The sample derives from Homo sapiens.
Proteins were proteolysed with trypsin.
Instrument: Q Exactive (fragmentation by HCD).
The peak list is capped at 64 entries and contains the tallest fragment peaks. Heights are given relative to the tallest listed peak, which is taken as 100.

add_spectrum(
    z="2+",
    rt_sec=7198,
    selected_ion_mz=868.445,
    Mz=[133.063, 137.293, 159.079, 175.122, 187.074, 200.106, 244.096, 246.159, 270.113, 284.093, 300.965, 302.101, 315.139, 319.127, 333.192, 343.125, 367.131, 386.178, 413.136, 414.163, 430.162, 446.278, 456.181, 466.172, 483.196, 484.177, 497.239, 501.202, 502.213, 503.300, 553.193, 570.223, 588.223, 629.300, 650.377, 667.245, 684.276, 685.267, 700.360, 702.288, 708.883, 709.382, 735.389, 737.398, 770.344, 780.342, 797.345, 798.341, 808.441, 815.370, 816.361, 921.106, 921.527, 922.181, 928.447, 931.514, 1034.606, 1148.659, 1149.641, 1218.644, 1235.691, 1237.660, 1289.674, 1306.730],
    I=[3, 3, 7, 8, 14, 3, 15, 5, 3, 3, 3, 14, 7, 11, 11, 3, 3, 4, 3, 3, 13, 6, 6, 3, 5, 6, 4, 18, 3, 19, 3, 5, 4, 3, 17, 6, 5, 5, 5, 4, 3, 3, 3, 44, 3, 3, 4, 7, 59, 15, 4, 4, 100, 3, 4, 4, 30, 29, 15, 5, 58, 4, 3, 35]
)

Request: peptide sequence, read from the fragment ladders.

Taking the precursor at m/z 868.445 with its charge of 2+, we get a neutral mass of 1734.875 Da.

y series from the C-terminal end, starting value H2O + H+ (19.018):
y1 175.122: +156.104 = R
y2 246.159: +71.037 = A
y3 333.192: +87.033 = S
y4 446.278: +113.086 = L/I
y5 503.300: +57.022 = G
y6 650.377: +147.077 = F
y7 737.398: +87.021 = S
y8 808.441: +71.043 = A
y9 921.527: +113.086 = L/I
y10 1034.606: +113.079 = L/I
y11 1148.659: +114.053 = N
y12 1235.691: +87.032 = S
y13 1306.730: +71.039 = A
MH+ - last y ion: 429.15 = a stretch of undetermined residues

Beginning at a proton (1.007), read the b ions from the N-terminus:
b(n) 187.074: +186.067 = a gap that fits W, or A + D, or E + G (order open)
b(n) 302.101: +115.027 = D
b(n) 430.162: +128.061 = Q
b(n) 501.202: +71.040 = A
b(n) 815.370: +314.168 = a gap that fits K + W (order open)
b(n) 928.447: +113.077 = L/I

That gives [186.067 Da]DQASNLLASFGLSAR; these steps do not settle the rest. Leu and Ile weigh the same, so both are written L.

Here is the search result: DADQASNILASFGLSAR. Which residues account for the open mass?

The gap of 186.067 is DA, calculated 186.064.
Total: 1734.854 Da calculated, 1734.875 Da from the precursor.

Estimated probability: 0.99
Peak identities: {"159.08": "a(2)", "175.12": "y(1)", "187.07": "b(2)", "200.11": "QA internal", "244.10": "DQ internal", "246.16": "y(2)", "284.09": "b(3)-H2O", "302.10": "b(3)", "333.19": "y(3)", "413.14": "b(4)-NH3", "430.16": "b(4)", "446.28": "y(4)", "484.18": "b(5)-NH3", "501.20": "b(5)", "503.30": "y(5)", "570.22": "b(6)-H2O", "650.38": "y(6)", "709.38": "y(14)-NH3++", "737.40": "y(7)", "797.35": "b(8)-H2O", "798.34": "b(8)-NH3", "808.44": "y(8)", "815.37": "b(8)", "921.53": "y(9)", "928.45": "b(9)", "1034.61": "y(10)", "1148.66": "y(11)", "1235.69": "y(12)", "1306.73": "y(13)"}